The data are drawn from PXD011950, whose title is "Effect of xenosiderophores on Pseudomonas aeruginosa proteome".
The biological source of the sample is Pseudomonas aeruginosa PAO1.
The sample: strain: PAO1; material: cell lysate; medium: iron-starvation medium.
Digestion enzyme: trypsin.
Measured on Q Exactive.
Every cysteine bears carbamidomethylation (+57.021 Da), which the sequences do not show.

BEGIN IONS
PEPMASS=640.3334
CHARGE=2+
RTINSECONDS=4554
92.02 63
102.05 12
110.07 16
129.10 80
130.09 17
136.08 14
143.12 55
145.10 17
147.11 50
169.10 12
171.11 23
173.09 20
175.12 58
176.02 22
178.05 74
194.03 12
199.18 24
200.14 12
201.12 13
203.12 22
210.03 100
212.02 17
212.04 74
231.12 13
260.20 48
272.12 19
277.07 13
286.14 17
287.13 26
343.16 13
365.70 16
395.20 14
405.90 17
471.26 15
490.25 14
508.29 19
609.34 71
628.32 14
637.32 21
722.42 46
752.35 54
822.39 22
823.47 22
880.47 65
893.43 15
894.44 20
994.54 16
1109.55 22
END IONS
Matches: {"VADNGTITLGYR": "99%"}
PTMs: none | Elemental formula: C55H90N16O19 | Cleavages seen: 8 of 11 | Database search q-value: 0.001 | Protein: Probable binding protein component of ABC transporter (PA5082, Q9HUA1) | Protein positions: 32-43 | Measured neutral mass: 1278.652 Da | Stretches of unproven order: V1-A2, N4-G5, G10-Y11
Annotation: imm. Y 136.08 | a2 143.12 | b2 171.11 | y1 175.12 | b3 286.14 | y3 395.20 | y4 508.29 | y5 609.34 | y6 722.42 | y7 823.47 | y9 994.54 | y10 1109.55